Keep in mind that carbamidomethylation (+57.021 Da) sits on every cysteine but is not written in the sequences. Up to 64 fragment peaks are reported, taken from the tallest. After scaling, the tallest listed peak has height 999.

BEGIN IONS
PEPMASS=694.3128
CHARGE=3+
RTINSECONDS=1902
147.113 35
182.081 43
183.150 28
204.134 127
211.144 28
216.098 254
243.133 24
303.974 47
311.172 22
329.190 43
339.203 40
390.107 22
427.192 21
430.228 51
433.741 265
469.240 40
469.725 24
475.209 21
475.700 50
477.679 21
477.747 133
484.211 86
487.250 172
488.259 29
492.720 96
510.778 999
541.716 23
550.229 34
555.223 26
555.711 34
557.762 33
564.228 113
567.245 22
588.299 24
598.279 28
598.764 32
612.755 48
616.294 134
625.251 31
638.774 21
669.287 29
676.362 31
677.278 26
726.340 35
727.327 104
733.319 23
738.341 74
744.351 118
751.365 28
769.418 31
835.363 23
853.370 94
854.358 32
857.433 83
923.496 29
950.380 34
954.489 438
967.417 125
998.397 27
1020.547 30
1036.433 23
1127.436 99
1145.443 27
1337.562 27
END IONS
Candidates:
1. KHDEDIDNCPLQEGPEGK - confident, 99%
Modified residues: only the fixed ones
Calculated mass: 2079.9167 Da
Mass error: -0.1 ppm
Intensity explained: 53%
Backbone bonds with an ion: 12 of 17
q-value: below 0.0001
Annotation: 147.113 is y1 +K; 204.134 is y2 +G; 430.228 is y4 +PE; 487.250 is y5 +G; 616.294 is y6 +E; 744.351 is y7 +Q; 857.433 is y8 +L; 954.489 is y9 +P; 477.747 is y9 2+; 557.762 is y10 2+ +C; 625.251 is b5; 738.341 is b6 +I; 853.370 is b7 +D; 427.192 is b7 2+; 967.417 is b8 +N; 484.211 is b8 2+; 1127.436 is b9 +C; 564.228 is b9 2+; 612.755 is b10 2+ +P; 1337.562 is b11 +L; 669.287 is b11 2+; 733.319 is b12 2+ +Q; 469.240 is y5-H2O; 598.279 is y6-H2O; 726.340 is y7-H2O; 727.327 is y7-NH3; 835.363 is b7-H2O; 950.380 is b8-NH3; 475.209 is b8-H2O 2+; 475.700 is b8-NH3 2+; 555.223 is b9-H2O 2+; 555.711 is b9-NH3 2+; 183.150 is internal PL-CO; 211.144 is internal PL; 339.203 is internal PLQ; 390.107 is internal DNC

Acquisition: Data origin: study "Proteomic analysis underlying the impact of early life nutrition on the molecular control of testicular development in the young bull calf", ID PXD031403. Species of origin: Bos taurus. The sample: material: testes parenchyma. The peptides come from proteins digested with trypsin. Fragmentation was carried out by HCD, with Q Exactive as the instrument.